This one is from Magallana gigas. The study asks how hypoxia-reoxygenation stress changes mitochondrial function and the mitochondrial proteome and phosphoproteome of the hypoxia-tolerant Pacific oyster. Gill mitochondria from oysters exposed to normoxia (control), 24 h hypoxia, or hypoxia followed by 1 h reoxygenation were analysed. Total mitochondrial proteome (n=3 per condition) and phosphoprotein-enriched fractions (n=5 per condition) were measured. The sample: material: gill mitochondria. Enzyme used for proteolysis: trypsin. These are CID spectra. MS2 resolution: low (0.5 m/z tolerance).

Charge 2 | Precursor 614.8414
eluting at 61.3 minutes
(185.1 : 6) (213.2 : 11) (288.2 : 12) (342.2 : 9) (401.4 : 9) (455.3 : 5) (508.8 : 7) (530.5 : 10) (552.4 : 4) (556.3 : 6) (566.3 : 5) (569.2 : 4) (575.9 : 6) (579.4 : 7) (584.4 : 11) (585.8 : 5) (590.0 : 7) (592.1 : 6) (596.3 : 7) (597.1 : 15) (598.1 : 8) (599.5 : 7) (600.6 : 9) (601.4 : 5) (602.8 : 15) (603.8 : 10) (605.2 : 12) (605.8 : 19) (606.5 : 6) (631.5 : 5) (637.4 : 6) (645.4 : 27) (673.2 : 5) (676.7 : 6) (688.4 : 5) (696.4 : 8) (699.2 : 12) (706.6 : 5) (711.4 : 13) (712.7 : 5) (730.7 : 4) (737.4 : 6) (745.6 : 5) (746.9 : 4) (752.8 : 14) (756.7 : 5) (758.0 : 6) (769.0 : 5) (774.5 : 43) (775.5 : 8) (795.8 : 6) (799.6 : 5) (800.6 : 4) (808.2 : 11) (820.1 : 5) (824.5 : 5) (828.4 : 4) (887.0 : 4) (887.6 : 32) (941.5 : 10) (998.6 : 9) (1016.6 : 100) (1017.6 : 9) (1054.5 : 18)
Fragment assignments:
288.2: y_2 +LR
401.4: y_3 +I
530.5: y_4 +E
645.4: y_5 +D
774.5: y_6 +E
887.6: y_7 +L
1016.6: y_8 +E
508.8: y_8^2
213.2: b_2 +LV
342.2: b_3 +E
455.3: b_4 +L
584.4: b_5 +E
699.2: b_6 +D
828.4: b_7 +E
941.5: b_8 +I
1054.5: b_9 +L
998.6: y_8-18
566.3: b_5-18
185.1: a_2
556.3: a_5
605.8: precursor-18^2
775.5: y_6 M+1
1017.6: y_8 M+1
Interpretation: LVELEDEILR
Assignment confidence: 0.99
Modified residues: none
Elemental formula: C54H93N13O19
Error: -2.3 ppm
Intensity explained: 57%
Cleavages seen: 8 of 9
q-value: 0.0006